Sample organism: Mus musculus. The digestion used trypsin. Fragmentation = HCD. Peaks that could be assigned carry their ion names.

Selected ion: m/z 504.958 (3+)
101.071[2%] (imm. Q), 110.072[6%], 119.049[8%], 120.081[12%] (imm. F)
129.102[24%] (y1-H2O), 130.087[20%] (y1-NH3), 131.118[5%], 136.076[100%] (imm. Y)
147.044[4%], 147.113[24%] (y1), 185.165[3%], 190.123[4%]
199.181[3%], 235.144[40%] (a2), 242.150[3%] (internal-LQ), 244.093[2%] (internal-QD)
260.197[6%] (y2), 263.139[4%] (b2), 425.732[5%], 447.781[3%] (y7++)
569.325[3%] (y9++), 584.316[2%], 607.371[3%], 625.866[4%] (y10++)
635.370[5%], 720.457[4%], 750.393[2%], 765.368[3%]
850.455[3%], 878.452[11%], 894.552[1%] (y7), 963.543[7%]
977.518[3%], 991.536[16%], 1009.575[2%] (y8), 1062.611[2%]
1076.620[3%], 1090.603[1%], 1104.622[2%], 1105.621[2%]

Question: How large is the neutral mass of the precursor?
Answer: It is 1511.852 Da, since (m/z − 1.00728) × 3 gives that value.

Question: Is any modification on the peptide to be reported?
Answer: None.

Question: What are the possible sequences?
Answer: {"YVLQDARFFLIK": "99%"}

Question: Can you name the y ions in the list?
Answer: y1, y2, y7, y8, y9 and y10.

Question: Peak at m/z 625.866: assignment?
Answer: The signal at m/z 625.866 is annotated y10++: the last 10 residues (LQDARFFLIK), charge 2+.

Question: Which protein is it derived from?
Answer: YTH domain-containing protein 1 (Ythdc1, E9Q5K9), residues 351 to 362.

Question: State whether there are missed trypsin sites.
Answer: missed=1; after R7.